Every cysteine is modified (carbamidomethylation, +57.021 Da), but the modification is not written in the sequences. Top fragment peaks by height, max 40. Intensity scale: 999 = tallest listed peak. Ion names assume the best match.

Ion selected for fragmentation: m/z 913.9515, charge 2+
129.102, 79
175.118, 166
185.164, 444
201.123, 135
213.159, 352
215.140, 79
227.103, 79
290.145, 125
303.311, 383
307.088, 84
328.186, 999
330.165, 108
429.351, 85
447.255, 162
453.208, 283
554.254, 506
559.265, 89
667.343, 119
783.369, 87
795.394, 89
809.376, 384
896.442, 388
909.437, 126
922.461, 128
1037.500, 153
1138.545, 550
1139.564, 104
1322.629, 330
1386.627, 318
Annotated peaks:
y1 +R: 175.118
y2 +D: 290.145
y3 +Y: 453.208
y4 +T: 554.254
y5 +I: 667.343
y6 +Q: 795.394
y7 +N: 909.437
y8 +Q: 1037.500
y9 +T: 1138.545
y11 +TM[Oxidation]: 1386.627
b2 +LV: 213.159
b3 +D: 328.186
y11-CH4SO: 1322.629
a2: 185.164
int(IT): 215.140
int(DIT): 330.165
Plausible peptides: {"LVDITM[Oxidation]TQNQITYDR": 0.99}
Modified residues: oxidation on M6
Theoretical neutral mass: 1825.8880 Da
Precursor mass error: +0.2 ppm
Bond coverage: 12 of 14
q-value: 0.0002
Observed mass: 1825.888 Da
Order taken from the database: L1-V2, T5-M6

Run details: Cleaved with trypsin. Acquisition instrument: Q Exactive HF.